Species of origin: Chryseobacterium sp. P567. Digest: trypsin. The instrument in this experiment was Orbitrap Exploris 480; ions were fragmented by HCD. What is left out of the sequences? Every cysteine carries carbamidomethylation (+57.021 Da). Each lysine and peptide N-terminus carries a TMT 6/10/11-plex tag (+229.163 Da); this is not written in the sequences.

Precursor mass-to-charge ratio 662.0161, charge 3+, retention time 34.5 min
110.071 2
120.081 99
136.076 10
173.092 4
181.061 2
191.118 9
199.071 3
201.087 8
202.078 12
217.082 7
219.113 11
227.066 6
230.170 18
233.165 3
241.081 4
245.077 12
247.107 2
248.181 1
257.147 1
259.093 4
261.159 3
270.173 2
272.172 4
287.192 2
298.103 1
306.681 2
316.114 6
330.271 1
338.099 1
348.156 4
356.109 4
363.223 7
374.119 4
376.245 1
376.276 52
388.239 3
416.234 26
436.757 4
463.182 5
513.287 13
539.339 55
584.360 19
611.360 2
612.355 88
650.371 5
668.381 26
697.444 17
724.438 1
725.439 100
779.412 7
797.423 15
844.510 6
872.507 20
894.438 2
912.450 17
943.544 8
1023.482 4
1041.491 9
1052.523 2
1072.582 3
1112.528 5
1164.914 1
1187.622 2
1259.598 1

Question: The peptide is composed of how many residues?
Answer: Length: 13 residues.

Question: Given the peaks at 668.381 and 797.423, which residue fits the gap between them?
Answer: For a gap of 129.042, the match is glutamate (E), with residue mass 129.043.

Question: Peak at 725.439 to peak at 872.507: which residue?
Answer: The distance between the peaks is 147.068, which fits the residue mass of phenylalanine (F), 147.068.

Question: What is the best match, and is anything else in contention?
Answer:
1) GEPVIFAEDEEYK [99%]

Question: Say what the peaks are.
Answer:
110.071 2 ?
120.081 99 imm(F)
136.076 10 imm(Y)
173.092 4 int AE-CO
181.061 2 ?
191.118 9 int FA-CO
199.071 3 ?
201.087 8 int AE
202.078 12 ?
217.082 7 int ED-CO
219.113 11 int FA
227.066 6 int ED-H2O
230.170 18 intact tag
233.165 3 int IF-CO
241.081 4 int EE-H2O
245.077 12 int ED
247.107 2 ?
248.181 1 ?
257.147 1 ?
259.093 4 int EE
261.159 3 int IF
270.173 2 y2(2+)
272.172 4 ?
287.192 2 b1
298.103 1 int AED-H2O
306.681 2 ?
316.114 6 int AED
330.271 1 ?
338.099 1 ?
348.156 4 int FAE
356.109 4 int EDE-H2O
363.223 7 ?
374.119 4 int EDE
376.245 1 ?
376.276 52 y1
388.239 3 a2
416.234 26 b2
436.757 4 ?
463.182 5 int FAED
513.287 13 b3
539.339 55 y2
584.360 19 a4
611.360 2 ?
612.355 88 b4
650.371 5 y3-H2O
668.381 26 y3
697.444 17 a5
724.438 1 ?
725.439 100 b5
779.412 7 y4-H2O
797.423 15 y4
844.510 6 a6
872.507 20 b6
894.438 2 y5-H2O
912.450 17 y5
943.544 8 b7
1023.482 4 y6-H2O
1041.491 9 y6
1052.523 2 ?
1072.582 3 b8
1112.528 5 y7
1164.914 1 ?
1187.622 2 b9
1259.598 1 y8